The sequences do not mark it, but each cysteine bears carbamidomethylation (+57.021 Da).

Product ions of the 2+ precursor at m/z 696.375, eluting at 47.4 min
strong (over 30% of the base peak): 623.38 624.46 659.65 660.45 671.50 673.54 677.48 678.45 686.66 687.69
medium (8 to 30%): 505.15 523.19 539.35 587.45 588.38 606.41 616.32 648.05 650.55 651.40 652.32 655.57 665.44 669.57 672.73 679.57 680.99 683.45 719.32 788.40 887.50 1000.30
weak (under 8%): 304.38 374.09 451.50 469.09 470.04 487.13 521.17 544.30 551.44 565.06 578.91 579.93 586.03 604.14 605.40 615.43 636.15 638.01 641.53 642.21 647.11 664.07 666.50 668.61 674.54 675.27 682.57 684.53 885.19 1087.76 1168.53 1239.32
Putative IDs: {"CGSSLVDK[Label:13C(6)]PFAAK[Label:13C(6)]": "almost certain, 99%"}
PTMs: a heavy SILAC label on K8 and a heavy SILAC label on K13
Formula: C48[13C]12H98N16O19S
Explained intensity: 23%
Source protein: Four and a half LIM domains protein 2 (Fhl2, O70433)
Protein positions: 71-83
Measured neutral mass: 1390.735 Da
Residues whose order the peaks leave open: G2-S3, S4-L5, P9-A11, A12-K13
Explained peaks:
539.35 y5
673.54 y6
788.40 y7
887.50 y8
1087.76 y10
544.30 y10(2+)
616.32 y12(2+)
505.15 b5
604.14 b6
719.32 b7
1168.53 b11
374.09 b4-H2O
487.13 b5-H2O
687.69 precursor-H2O(2+)
674.54 y6 iso1

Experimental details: Organism of origin: Mus musculus. Sample conditions: strain: TtT/GF; material: cultured cells; silac mix: vehicle (light) and SB431542 TGFβ receptor I inhibitor (heavy); fraction: fraction 18. Protease used: trypsin. These spectra were measured on LTQ Orbitrap. Expect fragment mass errors of up to 0.5 m/z.